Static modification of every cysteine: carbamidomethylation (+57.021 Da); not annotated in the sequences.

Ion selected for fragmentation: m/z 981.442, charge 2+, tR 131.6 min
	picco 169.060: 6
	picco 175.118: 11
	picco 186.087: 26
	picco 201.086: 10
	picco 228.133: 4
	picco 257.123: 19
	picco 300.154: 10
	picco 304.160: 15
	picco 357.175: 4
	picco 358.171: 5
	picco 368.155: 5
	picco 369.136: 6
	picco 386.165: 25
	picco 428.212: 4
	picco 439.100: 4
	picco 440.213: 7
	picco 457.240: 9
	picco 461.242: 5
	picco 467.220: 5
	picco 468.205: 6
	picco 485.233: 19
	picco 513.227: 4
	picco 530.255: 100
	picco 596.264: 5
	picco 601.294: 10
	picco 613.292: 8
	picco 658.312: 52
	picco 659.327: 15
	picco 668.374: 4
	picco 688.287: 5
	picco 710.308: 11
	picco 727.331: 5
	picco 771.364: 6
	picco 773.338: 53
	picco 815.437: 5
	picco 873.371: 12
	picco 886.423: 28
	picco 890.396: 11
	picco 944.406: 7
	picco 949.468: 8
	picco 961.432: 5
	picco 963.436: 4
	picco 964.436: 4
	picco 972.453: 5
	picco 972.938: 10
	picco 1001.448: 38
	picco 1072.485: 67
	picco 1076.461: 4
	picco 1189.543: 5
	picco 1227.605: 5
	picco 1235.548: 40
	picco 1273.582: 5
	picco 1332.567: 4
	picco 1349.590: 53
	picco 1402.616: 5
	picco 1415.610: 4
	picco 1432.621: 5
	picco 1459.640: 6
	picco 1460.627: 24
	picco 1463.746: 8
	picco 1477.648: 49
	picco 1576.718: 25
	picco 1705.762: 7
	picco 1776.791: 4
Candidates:
#1 GQAEVQNYADIDGAPEER (99%)
Calculated mass: 1960.8763 Da
Share of listed intensity explained: 89%
Cleavages seen: 15 of 17
Peak labels:
	picco 169.060: 6 b2-NH3
	picco 175.118: 11 y1
	picco 186.087: 26 b2
	picco 201.086: 10 int. AE
	picco 228.133: 4 int. VQ
	picco 257.123: 19 b3
	picco 300.154: 10 int. AEV
	picco 304.160: 15 y2
	picco 357.175: 4 int. EVQ
	picco 358.171: 5 a4
	picco 368.155: 5 b4-H2O
	picco 369.136: 6 b4-NH3
	picco 386.165: 25 b4
	picco 428.212: 4 int. QAEV
	picco 439.100: 4 n/a
	picco 440.213: 7 n/a
	picco 457.240: 9 a5
	picco 461.242: 5 n/a
	picco 467.220: 5 b5-H2O
	picco 468.205: 6 b5-NH3
	picco 485.233: 19 b5
	picco 513.227: 4 y4-NH3
	picco 530.255: 100 y4
	picco 596.264: 5 b6-NH3
	picco 601.294: 10 y5
	picco 613.292: 8 b6
	picco 658.312: 52 y6
	picco 659.327: 15 n/a
	picco 668.374: 4 n/a
	picco 688.287: 5 n/a
	picco 710.308: 11 b7-NH3
	picco 727.331: 5 b7
	picco 771.364: 6 n/a
	picco 773.338: 53 y7
	picco 815.437: 5 n/a
	picco 873.371: 12 b8-NH3
	picco 886.423: 28 y8
	picco 890.396: 11 b8
	picco 944.406: 7 b9-NH3
	picco 949.468: 8 n/a
	picco 961.432: 5 b9
	picco 963.436: 4 n/a
	picco 964.436: 4 n/a
	picco 972.453: 5 n/a
	picco 972.938: 10 n/a
	picco 1001.448: 38 y9
	picco 1072.485: 67 y10
	picco 1076.461: 4 b10
	picco 1189.543: 5 b11
	picco 1227.605: 5 n/a
	picco 1235.548: 40 y11
	picco 1273.582: 5 n/a
	picco 1332.567: 4 y12-NH3
	picco 1349.590: 53 y12
	picco 1402.616: 5 n/a
	picco 1415.610: 4 b14-NH3
	picco 1432.621: 5 b14
	picco 1459.640: 6 y13-H2O
	picco 1460.627: 24 y13-NH3
	picco 1463.746: 8 n/a
	picco 1477.648: 49 y13
	picco 1576.718: 25 y14
	picco 1705.762: 7 y15
	picco 1776.791: 4 y16

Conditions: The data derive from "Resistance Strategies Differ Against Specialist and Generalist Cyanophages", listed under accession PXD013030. Sample conditions: organism: Synechococcus; treatment: cyanophage infection. The protease here was trypsin. MS instrument: Q Exactive | fragmentation: HCD.